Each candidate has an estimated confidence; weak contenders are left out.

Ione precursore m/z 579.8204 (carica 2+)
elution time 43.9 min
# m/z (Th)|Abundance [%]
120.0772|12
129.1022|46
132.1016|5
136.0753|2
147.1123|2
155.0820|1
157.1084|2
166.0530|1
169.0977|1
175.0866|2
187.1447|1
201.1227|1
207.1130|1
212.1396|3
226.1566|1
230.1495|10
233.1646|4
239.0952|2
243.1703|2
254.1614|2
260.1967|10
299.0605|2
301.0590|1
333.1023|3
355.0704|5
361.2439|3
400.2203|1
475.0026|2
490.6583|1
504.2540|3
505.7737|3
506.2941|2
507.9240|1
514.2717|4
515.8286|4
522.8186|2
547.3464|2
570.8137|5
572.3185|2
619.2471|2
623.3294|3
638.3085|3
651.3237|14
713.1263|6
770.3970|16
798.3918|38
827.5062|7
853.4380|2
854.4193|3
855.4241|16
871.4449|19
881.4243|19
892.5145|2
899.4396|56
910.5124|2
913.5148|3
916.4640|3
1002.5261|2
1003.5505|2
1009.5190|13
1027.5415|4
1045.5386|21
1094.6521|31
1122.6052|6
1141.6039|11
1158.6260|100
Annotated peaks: {"precursor": 1158.6260, "b7": 899.4396, "b6": 798.3918, "b7-H2O": 881.4243, "a7": 871.4449, "a6": 770.3970, "b5": 651.3237, "b8-H2O": 1009.5190, "y2": 260.1967, "precursor-H2O²⁺": 570.8137, "y1": 132.1016, "b8²⁺": 514.2717, "b8": 1027.5415, "b4": 504.2540, "y3": 361.2439, "a5": 623.3294, "imm(Y)": 136.0753, "y2-NH3": 243.1703, "y8": 1002.5261, "b2": 254.1614}
Assignment: RPYSFFTKL, probability 99%
Mods: none; Monoisotopic mass: 1157.6233 Da; Precursor mass error: +2.5 ppm; Share of listed intensity explained: 57%; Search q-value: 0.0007; Protein match: Small ribosomal subunit protein uS5m (MRPS5, P82675); Residues: 85-93; Organism: Homo sapiens; Residues whose order the peaks leave open: Y3-S4

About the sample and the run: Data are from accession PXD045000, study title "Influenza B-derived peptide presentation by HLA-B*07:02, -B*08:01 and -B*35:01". The sample derives from Homo sapiens. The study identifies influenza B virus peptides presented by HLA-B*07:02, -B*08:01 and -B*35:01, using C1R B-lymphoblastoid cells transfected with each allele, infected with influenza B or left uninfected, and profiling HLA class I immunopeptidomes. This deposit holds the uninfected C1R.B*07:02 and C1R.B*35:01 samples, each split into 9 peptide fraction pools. Sample details: strain: C1R.B*07:02; material: B-lymphoblastoid cells; genotype: transfected with HLA-B*07:02; treatment: uninfected; extract: HLA class I peptides immunopurified with W6/32 antibody; fraction: pool 7. The experiment did not involve protease digestion of the sample. Mass spectrometer: Q Exactive.